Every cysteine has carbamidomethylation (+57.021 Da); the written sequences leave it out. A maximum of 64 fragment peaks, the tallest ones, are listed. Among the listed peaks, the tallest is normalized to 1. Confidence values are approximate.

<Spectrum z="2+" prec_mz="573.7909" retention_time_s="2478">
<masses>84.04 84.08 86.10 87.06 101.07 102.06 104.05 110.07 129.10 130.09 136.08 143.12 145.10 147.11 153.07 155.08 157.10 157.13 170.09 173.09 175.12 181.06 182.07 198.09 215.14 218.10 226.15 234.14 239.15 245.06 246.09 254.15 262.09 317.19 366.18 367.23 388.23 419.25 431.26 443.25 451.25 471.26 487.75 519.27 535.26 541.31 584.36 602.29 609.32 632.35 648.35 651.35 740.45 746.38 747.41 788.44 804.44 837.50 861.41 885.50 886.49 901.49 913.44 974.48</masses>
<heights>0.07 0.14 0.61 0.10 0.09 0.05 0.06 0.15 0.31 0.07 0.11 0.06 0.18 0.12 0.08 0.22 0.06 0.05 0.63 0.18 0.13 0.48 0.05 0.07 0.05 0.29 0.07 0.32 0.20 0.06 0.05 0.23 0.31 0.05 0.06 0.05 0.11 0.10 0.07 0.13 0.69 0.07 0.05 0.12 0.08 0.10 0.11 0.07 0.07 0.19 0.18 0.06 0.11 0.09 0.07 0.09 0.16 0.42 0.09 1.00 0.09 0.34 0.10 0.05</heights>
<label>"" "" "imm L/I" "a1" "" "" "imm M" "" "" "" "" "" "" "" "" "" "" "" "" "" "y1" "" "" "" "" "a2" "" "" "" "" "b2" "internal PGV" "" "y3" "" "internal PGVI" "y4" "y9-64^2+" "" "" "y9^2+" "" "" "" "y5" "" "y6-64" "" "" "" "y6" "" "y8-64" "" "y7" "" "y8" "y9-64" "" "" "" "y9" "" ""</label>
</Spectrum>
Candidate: NMPGVIM(+15.99)AAAR [tentative]; else NM(+15.99)PGVIMAAAR [tentative]
Protein's organism: Sordaria macrospora

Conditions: Material from Sordaria macrospora was analysed. The sample: strain: R19027 (wild type); genotype: wild type; genome: PRJNA391581; material: mycelium; time: 7 days; medium: BMM liquid medium; method: trypsin digestion, pH 8. Digestion was done with trypsin.